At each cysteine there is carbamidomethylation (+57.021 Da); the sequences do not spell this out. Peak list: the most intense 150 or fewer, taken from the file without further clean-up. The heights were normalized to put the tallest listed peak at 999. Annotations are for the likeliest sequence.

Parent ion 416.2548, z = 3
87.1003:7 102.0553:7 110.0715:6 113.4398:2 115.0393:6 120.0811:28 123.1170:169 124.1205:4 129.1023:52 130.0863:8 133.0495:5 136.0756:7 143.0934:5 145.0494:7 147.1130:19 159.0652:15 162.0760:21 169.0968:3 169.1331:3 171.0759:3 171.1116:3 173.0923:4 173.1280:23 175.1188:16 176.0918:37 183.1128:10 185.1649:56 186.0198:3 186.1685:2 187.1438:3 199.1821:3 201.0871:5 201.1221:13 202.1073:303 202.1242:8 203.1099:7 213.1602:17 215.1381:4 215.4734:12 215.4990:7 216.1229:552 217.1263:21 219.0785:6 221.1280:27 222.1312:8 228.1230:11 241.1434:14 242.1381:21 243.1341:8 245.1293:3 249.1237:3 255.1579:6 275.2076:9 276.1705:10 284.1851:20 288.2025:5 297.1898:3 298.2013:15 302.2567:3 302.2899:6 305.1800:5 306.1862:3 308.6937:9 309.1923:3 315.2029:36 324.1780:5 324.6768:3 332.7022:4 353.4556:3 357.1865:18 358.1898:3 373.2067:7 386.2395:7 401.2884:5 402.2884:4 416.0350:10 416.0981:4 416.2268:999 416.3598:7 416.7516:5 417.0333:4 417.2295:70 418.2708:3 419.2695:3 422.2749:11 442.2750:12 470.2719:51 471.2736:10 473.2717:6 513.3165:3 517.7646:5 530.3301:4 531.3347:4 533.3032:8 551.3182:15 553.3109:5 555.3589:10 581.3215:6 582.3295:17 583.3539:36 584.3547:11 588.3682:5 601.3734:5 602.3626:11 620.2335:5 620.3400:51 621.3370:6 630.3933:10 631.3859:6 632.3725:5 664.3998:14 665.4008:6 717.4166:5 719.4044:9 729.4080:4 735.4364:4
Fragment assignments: 147.1130: y1 +K, 275.2076: y2 +K, 422.2749: y3 +F, 551.3182: y4 +E, 664.3998: y5 +L, 332.7022: y5++, 357.1865: b3 +REA, 470.2719: b4 +L, 583.3539: b5 +L, 129.1023: y1-H2O, 130.0863: y1-NH3, 533.3032: y4-H2O, 442.2750: a4, 555.3589: a5, 102.0553: imm E, 120.0811: imm F, 358.1898: b3 13C, 471.2736: b4 13C, 584.3547: b5 13C, 665.4008: y5 13C
Best match: REALLLEFKK - 0.90
Mods: none; Formula: C58H99N15O15; Precursor mass error: -1.6 ppm; Intensity explained: 10%; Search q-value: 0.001; Organism: Ectocarpus siliculosus; Measured neutral mass: 1245.743 Da; Residues whose order the peaks leave open: R1-A3
Further peaks fit a co-eluting peptide: IVFSAPAK (2+), giving 213.1602: b2, 315.2029: y3, 386.2395: y4, 473.2717: y5, 620.3400: y6, 719.4044: y7

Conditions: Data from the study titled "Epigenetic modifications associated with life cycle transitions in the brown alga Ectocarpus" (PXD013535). Sampled organism(s): Ectocarpus siliculosus. The sample: strain: Ec32; material: histones from isolated nuclei; extract: acid-extracted histones, SDS-PAGE gel band, protease digest. The proteins had been digested by trypsin. Which instrument and fragmentation? Q Exactive HF-X and HCD.